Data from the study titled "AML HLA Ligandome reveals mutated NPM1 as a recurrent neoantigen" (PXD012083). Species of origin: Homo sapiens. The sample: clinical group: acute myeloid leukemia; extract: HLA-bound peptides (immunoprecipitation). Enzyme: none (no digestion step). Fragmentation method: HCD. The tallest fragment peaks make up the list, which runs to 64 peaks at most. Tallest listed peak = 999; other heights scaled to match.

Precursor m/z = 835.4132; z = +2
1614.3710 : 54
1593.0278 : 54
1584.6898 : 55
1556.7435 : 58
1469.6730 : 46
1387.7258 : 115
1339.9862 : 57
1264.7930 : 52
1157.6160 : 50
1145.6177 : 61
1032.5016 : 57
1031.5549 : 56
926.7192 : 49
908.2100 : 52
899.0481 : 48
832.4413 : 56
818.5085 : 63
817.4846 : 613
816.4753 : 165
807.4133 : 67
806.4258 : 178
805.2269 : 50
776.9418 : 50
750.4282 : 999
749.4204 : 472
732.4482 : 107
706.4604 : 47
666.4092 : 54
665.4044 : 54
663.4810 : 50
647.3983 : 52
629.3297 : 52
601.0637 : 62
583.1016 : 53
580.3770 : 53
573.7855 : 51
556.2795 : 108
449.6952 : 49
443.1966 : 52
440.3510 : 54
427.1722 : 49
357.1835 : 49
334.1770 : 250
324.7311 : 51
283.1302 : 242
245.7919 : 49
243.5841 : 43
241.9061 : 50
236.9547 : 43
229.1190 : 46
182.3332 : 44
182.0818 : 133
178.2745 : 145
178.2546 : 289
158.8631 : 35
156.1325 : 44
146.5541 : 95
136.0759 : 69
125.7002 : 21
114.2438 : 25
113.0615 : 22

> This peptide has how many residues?
A total of 15 residues.

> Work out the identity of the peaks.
{"182.0818": "y(1) +Y", "283.1302": "y(2) +T", "1556.7435": "y(14)", "229.1190": "b(2) +ID", "357.1835": "b(3) +Q", "556.2795": "b(5) +QA", "806.4258": "b(7) +IH", "1032.5016": "b(9) +PE", "1145.6177": "b(10) +L", "1387.7258": "b(13) +NGA", "136.0759": "imm. Y"}

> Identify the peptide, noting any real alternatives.
IDQQAIHPELNGATY (confidence 0.99)

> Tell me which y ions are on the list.
y1, y2 and y14.

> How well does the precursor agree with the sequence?
Compared with the calculated m/z (835.4127), the error amounts to +0.7 ppm.